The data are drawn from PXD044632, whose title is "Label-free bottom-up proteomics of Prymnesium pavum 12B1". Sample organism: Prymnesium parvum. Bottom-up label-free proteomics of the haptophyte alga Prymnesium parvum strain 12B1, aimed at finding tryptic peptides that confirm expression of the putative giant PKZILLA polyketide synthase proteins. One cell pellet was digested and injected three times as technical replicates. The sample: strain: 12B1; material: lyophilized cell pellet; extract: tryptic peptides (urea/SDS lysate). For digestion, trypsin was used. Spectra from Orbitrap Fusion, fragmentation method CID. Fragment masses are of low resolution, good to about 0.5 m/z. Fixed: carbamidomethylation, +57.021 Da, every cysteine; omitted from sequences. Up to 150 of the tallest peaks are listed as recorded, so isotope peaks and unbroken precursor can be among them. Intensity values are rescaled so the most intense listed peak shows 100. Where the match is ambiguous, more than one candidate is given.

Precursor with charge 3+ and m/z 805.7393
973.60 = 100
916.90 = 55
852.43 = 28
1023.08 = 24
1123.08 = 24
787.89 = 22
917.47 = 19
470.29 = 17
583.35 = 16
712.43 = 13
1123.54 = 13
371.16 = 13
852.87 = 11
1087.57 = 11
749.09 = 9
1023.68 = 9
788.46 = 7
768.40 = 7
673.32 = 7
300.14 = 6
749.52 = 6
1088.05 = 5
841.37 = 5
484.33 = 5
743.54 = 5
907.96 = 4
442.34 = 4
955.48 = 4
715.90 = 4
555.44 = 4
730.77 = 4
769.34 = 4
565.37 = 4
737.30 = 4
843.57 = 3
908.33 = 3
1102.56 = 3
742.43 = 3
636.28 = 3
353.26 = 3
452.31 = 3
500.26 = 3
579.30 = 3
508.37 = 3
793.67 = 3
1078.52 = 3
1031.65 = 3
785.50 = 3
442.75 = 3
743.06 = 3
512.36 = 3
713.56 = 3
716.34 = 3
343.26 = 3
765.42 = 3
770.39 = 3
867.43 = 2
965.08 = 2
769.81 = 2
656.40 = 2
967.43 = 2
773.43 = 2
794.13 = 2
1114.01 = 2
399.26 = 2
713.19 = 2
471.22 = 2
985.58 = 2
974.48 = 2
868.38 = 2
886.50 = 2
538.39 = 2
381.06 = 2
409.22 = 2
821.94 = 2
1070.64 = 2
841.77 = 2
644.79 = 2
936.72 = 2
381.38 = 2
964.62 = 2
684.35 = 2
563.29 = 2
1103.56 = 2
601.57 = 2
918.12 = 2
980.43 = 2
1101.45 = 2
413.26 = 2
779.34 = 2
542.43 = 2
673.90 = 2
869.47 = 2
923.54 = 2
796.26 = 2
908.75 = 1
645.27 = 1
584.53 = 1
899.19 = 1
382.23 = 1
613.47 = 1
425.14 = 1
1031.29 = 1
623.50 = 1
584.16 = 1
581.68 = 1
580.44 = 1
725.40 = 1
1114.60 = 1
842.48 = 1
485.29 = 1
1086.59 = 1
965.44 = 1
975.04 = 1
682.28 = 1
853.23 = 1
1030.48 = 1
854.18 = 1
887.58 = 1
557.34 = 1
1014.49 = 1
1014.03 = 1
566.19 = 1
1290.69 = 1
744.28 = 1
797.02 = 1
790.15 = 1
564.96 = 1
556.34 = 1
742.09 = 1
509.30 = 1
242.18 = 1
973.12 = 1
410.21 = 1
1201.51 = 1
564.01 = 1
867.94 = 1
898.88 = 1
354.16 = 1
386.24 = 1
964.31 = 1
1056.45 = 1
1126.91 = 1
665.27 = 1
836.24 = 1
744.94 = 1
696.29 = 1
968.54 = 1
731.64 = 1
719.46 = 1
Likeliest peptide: AVAEVLEENDGYQLLDRPIDR (almost certain)
Formula: C104H167N29O37 | Explained intensity: 55% | Backbone bonds with an ion: 12 of 20 | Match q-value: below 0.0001 | Protein match: Rab GDP dissociation inhibitor (AB1Y20_003888, A0AB34J913) | Position in protein: 288-308 | Residues whose order the peaks leave open: A1-V2, G11-L14, L15-D16, P18-R21
What each peak is: b4-H2O (353.26), b4-H2O 13C (354.16), b4 (371.16), y7 2+ (442.75), b5-H2O (452.31), b5 (470.29), b5 13C (471.22), y4 (500.26), b6-H2O (565.37), b6-H2O 13C (566.19), b6 (583.35), b6 13C (584.16), y5 (656.40), y11 2+ (673.32), b7 (712.43), y19 3+ (749.09), y13 2+ (787.89), b8 (841.37), y14 2+ (852.43), y7-NH3 (867.43), y15 2+ (916.90), b9 (955.48), y16 2+ (973.60), y17 2+ (1023.08), y18 2+ (1087.57), y19 2+ (1123.08)